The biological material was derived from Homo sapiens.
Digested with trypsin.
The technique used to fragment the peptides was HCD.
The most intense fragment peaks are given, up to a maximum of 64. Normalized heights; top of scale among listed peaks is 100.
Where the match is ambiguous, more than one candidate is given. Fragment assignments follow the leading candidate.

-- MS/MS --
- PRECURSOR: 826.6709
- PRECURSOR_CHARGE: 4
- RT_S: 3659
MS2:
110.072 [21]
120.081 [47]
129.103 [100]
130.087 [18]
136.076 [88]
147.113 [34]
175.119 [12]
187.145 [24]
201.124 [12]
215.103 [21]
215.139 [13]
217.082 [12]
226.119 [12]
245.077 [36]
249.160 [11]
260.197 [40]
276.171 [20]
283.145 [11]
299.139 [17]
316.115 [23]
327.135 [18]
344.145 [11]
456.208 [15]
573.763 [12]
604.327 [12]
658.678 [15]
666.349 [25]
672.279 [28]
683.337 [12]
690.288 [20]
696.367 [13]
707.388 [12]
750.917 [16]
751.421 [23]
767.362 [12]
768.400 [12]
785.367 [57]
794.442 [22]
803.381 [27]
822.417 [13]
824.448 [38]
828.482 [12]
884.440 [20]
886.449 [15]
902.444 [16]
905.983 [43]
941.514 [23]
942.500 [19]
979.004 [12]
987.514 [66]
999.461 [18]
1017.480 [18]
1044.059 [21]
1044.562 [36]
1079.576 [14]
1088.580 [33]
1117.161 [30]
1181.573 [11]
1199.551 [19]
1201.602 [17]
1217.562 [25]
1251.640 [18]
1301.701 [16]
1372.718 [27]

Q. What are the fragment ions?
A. y1 +K (147.113), y2 +I (260.197), y5 +NYE (666.349), y6 +K (794.442), y7 +F (941.514), y8 +F (1088.580), y10 +NV (1301.701), y11 +A (1372.718), y12²⁺ +K (750.917), y13²⁺ +F (824.448), y14²⁺ +Y (905.983), y14³⁺ (604.327), y15²⁺ +Y (987.514), y15³⁺ (658.678), y16²⁺ +I (1044.059), y16³⁺ (696.367), y17²⁺ +A (1079.576), y19²⁺ +DE (1201.602), b6 (690.288), b7 +I (803.381), b8 +V (902.444), b9 +D (1017.480), b10²⁺ +E (573.763), b11 +A (1217.562), y1-H2O (129.103), y1-NH3 (130.087), y15-NH3²⁺ (979.004), b4-H2O (456.208), b6-H2O (672.279), b7-H2O (785.367), b8-H2O (884.440), b9-H2O (999.461), b11-H2O (1199.551), precursor-NH3⁴⁺ (822.417), internal VD (215.103), internal DT (217.082), internal DE (245.077), internal FK (276.171), internal YY-CO (299.139), internal DEA (316.115), internal YY (327.135), internal VDE (344.145), imm F (120.081), imm Y (136.076), y12²⁺ M+1 (751.421), y16²⁺ M+1 (1044.562)

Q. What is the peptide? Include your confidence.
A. ETKDTDIVDEAIYYFKANVFFKNYEIK
ID confidence: very strong

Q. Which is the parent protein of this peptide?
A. Actin-related protein 2/3 complex subunit 3 (ARPC3, O15145), residues 35 to 61.

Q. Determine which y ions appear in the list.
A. y1, y2, y5, y6, y7, y8, y10, y11, y12, y13, y14, y15, y16, y17 and y19.

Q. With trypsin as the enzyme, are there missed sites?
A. 3 (after K3, K16 and K22).